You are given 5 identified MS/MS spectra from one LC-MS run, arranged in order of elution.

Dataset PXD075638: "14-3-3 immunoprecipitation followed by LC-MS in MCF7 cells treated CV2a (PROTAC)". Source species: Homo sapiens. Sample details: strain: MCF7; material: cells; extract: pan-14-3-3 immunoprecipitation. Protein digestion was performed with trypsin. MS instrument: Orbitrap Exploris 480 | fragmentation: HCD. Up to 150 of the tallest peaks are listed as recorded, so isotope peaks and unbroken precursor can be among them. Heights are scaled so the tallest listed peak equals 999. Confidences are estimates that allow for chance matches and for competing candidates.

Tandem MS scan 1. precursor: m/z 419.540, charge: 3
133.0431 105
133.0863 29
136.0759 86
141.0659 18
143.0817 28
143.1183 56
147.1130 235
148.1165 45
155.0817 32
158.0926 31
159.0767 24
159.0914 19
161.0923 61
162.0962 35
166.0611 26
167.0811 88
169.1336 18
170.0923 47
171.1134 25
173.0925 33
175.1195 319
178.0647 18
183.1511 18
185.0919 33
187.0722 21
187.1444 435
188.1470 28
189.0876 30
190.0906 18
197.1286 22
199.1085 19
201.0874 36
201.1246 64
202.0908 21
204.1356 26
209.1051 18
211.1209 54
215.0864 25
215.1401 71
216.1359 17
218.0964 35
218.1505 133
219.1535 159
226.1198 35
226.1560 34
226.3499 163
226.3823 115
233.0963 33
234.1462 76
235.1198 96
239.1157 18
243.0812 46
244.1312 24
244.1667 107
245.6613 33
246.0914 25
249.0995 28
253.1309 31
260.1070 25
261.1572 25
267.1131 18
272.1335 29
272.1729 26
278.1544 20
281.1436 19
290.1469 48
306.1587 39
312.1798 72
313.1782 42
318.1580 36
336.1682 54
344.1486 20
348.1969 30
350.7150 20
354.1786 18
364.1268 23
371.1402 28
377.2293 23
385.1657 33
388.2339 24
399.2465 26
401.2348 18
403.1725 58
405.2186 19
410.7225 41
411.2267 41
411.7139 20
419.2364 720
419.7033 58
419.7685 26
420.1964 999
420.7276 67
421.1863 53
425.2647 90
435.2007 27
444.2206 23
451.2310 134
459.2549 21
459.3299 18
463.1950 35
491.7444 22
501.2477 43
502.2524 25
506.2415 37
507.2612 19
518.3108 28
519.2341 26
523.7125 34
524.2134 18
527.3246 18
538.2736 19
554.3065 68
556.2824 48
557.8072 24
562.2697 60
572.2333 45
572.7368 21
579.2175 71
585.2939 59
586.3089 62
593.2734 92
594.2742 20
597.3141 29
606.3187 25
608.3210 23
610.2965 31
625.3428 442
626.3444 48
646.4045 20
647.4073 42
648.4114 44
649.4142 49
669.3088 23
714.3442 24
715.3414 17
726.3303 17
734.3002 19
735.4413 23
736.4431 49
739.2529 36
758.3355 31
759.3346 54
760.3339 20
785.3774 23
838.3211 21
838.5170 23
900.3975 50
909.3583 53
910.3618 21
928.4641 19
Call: KDLDAEC[Carbamidomethyl]LHR
Reliability: 0.90
Mods: carbamidomethylation on C7 | Formula: C51H85N17O18S | Cleavages seen: 8 of 9 | Species: Homo sapiens
Fragment ions: 133.0431 = Imm-C(cam), 158.0926 = y1-17, 175.1195 = y1, 216.1359 = a2, 226.1198 = b2-18, 244.1312 = b2, 312.1798 = y2, 425.2647 = y3, 585.2939 = y4, 714.3442 = y5, 715.3414 = y5 13C, 785.3774 = y6, 900.3975 = y7

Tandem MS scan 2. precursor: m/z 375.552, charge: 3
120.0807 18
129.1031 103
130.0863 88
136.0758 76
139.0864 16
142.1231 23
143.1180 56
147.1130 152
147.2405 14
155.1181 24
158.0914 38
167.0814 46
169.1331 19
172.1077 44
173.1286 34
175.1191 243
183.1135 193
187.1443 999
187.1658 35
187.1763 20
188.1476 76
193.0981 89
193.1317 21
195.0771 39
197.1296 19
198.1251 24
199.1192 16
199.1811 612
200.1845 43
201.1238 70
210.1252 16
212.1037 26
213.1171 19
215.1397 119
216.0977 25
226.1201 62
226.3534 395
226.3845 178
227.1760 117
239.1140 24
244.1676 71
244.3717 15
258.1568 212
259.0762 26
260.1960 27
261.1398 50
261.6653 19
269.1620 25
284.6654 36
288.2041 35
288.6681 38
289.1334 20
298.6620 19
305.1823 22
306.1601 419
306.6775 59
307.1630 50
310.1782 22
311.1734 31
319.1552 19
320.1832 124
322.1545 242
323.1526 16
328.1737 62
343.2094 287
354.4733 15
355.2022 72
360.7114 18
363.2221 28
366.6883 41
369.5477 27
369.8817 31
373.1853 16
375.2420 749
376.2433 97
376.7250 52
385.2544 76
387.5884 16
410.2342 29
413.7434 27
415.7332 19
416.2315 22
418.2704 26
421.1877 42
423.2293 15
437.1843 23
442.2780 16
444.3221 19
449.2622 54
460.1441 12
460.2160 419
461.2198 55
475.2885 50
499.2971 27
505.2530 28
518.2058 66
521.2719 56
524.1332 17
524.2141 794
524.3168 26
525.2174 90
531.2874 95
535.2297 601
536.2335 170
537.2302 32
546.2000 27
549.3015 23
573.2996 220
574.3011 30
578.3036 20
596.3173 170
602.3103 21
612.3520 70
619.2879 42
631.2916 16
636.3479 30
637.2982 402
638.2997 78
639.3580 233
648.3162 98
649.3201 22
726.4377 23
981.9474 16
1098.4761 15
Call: QVATLHSQLK
Reliability: 0.90
Mods: none | Formula: C49H85N15O15 | Cleavages seen: 7 of 9 | Species: Homo sapiens
Fragment ions: 129.1031 = y1-18, 130.0863 = y1-17, 147.1130 = y1, 210.1252 = b2-18, 260.1960 = y2, 306.6775 = y5^2, 363.2221 = y6^2, 369.5477 = precursor-18^3, 369.8817 = precursor-17^3, 413.7434 = y7^2, 449.2622 = y8^2, 475.2885 = y4, 612.3520 = y5

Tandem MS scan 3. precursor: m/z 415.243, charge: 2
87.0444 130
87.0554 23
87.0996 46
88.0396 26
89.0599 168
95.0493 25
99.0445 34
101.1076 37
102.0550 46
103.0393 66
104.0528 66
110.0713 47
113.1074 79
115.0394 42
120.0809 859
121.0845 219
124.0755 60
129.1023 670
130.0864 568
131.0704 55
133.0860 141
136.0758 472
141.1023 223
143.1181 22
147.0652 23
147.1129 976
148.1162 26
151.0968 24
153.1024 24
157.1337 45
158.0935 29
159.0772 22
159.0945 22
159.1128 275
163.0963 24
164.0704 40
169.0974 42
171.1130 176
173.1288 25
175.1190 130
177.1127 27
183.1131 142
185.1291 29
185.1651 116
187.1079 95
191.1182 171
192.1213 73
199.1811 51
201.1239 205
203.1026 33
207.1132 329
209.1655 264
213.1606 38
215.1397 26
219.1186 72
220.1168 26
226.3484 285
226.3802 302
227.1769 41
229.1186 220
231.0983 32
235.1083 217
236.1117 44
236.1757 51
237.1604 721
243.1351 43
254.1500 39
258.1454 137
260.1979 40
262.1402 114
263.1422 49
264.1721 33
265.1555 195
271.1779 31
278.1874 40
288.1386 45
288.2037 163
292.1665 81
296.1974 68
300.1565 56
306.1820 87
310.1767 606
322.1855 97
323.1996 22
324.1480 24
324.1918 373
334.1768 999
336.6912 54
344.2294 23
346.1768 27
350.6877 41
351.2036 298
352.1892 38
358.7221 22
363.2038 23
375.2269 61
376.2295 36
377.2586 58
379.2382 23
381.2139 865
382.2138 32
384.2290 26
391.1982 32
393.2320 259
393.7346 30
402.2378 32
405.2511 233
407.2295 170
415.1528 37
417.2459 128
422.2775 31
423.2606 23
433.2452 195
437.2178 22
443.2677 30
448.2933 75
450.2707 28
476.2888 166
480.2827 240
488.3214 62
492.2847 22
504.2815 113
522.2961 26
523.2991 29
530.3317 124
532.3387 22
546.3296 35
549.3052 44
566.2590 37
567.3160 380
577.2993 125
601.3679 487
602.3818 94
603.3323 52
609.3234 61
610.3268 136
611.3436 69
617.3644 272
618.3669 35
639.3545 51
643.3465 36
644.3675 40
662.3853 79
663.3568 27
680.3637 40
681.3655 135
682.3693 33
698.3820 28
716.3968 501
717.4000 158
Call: LDALELR
Reliability: 0.90
Mods: none | Formula: C36H64N10O12 | Cleavages seen: 6 of 6 | Species: Homo sapiens
Fragment ions: 88.0396 = Imm-D, 102.0550 = Imm-E, 158.0935 = y1-17, 175.1190 = y1, 201.1239 = a2, 229.1186 = b2, 271.1779 = y2-17, 288.2037 = y2, 300.1565 = b3, 417.2459 = y3, 530.3317 = y4, 601.3679 = y5, 698.3820 = y6-18, 716.3968 = y6, 717.4000 = y6 13C

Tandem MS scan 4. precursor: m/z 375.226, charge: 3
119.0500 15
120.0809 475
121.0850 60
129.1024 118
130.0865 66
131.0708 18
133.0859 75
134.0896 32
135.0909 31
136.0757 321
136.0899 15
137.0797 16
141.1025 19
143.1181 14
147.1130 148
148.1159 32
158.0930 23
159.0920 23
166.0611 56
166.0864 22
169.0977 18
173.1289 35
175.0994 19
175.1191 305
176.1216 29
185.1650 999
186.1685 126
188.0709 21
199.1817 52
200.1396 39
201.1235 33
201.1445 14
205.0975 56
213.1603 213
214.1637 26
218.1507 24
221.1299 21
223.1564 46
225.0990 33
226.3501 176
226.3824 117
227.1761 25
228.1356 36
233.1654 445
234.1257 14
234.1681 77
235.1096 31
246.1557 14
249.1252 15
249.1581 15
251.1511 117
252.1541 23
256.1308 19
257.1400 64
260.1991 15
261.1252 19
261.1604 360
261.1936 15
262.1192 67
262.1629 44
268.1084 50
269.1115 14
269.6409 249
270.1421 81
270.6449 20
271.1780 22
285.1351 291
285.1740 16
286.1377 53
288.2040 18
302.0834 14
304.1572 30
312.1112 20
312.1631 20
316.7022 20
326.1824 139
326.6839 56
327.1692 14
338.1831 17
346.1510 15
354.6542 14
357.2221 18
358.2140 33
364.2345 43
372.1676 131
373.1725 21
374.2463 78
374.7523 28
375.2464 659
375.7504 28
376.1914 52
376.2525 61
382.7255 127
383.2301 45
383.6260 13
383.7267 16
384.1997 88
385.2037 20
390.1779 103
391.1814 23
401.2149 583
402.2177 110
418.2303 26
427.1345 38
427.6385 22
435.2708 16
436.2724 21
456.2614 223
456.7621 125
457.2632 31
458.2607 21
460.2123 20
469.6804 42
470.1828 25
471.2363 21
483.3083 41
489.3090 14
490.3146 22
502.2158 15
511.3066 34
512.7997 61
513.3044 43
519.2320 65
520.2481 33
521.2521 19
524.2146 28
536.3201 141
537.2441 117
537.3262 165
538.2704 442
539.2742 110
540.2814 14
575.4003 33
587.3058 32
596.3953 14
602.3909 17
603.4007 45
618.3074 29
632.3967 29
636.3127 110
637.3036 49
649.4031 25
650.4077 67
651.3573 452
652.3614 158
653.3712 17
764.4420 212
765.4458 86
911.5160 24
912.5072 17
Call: VLFLLHPER
Reliability: 0.99
Mods: none | Formula: C54H86N14O12 | Cleavages seen: 8 of 8 | Species: Homo sapiens
Fragment ions: 120.0809 = Imm-F, 121.0850 = Imm-F 13C, 158.0930 = y1-17, 175.1191 = y1, 176.1216 = y1 13C, 185.1650 = a2, 186.1685 = a2 13C, 199.1817 = int LL-28, 213.1603 = b2, 214.1637 = b2 13C, 223.1564 = int LH-28, 227.1761 = int LL, 233.1654 = int LF-28, 234.1681 = int LF-28 13C, 251.1511 = int LH, 252.1541 = int LH 13C, 261.1252 = y4-17^2, 261.1604 = int LF, 262.1629 = int LF 13C, 269.6409 = y4^2, 270.1421 = y4^2 13C, 270.6449 = y4^2 13C2, 304.1572 = y2, 326.1824 = y5^2, 326.6839 = y5^2 13C, 364.2345 = int LLH, 374.2463 = int LFL, 382.7255 = y6^2, 383.2301 = y6^2 13C, 401.2149 = y3, 402.2177 = y3 13C, 456.2614 = y7^2, 456.7621 = y7^2 13C, 457.2632 = y7^2 13C2, 511.3066 = int FLLH, 512.7997 = y8^2, 513.3044 = y8^2 13C, 538.2704 = y4, 539.2742 = y4 13C, 540.2814 = y4 13C2, 651.3573 = y5, 652.3614 = y5 13C, 764.4420 = y6, 765.4458 = y6 13C, 911.5160 = y7

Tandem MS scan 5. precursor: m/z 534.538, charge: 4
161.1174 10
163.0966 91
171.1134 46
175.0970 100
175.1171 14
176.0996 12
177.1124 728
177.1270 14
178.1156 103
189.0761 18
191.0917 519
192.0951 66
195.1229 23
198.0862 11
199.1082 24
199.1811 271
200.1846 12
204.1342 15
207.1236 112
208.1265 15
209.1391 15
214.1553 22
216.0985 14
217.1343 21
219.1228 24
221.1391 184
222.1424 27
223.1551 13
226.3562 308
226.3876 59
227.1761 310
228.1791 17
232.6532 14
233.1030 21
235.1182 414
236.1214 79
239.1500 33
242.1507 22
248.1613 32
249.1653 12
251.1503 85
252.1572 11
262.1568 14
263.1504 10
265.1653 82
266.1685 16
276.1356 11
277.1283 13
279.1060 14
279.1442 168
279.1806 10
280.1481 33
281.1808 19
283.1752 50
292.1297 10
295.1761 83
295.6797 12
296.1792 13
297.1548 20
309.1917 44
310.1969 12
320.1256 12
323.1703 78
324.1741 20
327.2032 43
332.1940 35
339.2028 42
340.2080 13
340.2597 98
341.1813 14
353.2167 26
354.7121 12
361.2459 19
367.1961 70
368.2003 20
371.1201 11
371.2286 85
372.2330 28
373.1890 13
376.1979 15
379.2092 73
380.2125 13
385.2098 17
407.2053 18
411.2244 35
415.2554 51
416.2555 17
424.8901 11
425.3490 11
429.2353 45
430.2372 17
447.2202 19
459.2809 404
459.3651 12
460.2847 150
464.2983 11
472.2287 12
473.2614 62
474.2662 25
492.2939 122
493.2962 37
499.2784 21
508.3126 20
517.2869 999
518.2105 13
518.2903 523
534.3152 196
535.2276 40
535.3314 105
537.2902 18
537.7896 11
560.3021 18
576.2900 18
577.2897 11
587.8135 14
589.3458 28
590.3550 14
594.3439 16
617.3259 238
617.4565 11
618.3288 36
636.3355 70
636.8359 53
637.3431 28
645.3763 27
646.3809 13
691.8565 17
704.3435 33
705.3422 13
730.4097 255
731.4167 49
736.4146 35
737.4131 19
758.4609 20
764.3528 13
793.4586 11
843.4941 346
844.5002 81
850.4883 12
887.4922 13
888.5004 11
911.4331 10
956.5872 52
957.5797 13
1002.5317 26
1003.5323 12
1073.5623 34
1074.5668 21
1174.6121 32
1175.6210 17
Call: LHQLPFQPTADELHFLTK
Reliability: 0.90
Mods: none | Formula: C100H151N25O27 | Cleavages seen: 15 of 17 | Species: Homo sapiens
Fragment ions: 223.1551 = a2, 248.1613 = y2, 249.1653 = y2 13C, 251.1503 = b2, 295.1761 = b5^2, 295.6797 = b5^2 13C, 361.2459 = y3, 379.2092 = b3, 380.2125 = b3 13C, 464.2983 = a4, 492.2939 = b4, 493.2962 = b4 13C, 508.3126 = y4, 537.2902 = y9^2, 537.7896 = y9^2 13C, 587.8135 = y10^2, 589.3458 = b5, 636.3355 = y11^2, 636.8359 = y11^2 13C, 637.3431 = y11^2 13C2, 645.3763 = y5, 646.3809 = y5 13C, 691.8565 = y12-17^2, 736.4146 = b6, 737.4131 = b6 13C, 758.4609 = y6, 887.4922 = y7, 888.5004 = y7 13C, 1002.5317 = y8, 1003.5323 = y8 13C, 1073.5623 = y9, 1074.5668 = y9 13C, 1174.6121 = y10, 1175.6210 = y10 13C
Likely co-fragmented peptide: ILILGLDGAGK, 2+, precursor 535.34. Ions: 204.1342 = y2, 227.1761 = b2, 332.1940 = y4, 340.2597 = b3, 447.2202 = y5, 560.3021 = y6, 617.3259 = y7, 730.4097 = y8, 843.4941 = y9